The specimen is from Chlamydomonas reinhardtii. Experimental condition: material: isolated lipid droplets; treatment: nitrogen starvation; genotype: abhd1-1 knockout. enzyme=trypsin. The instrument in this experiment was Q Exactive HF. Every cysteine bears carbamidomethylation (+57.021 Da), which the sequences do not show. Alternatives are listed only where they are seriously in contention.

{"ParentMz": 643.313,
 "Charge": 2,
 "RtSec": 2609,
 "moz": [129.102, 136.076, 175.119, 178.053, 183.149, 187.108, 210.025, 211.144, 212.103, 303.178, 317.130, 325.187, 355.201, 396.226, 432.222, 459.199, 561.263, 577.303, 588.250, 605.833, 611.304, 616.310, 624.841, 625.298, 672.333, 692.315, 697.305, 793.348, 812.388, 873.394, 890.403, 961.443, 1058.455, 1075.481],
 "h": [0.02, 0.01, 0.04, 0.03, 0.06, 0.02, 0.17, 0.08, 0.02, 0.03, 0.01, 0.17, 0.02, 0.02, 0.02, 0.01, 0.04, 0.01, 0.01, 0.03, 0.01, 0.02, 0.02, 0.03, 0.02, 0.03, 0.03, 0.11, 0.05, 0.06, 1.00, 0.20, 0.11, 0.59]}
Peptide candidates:
1. (+26)-LANAPTMEEQR: 75%
Fragment annotation:
175.12 → y1
183.15 → a2
211.14 → b2
303.18 → y2
325.19 → b3
396.23 → b4
432.22 → y3
561.26 → y4
577.30 → b6-NH3
793.35 → y6
890.40 → y7
961.44 → y8
1058.46 → y9-NH3
1075.48 → y9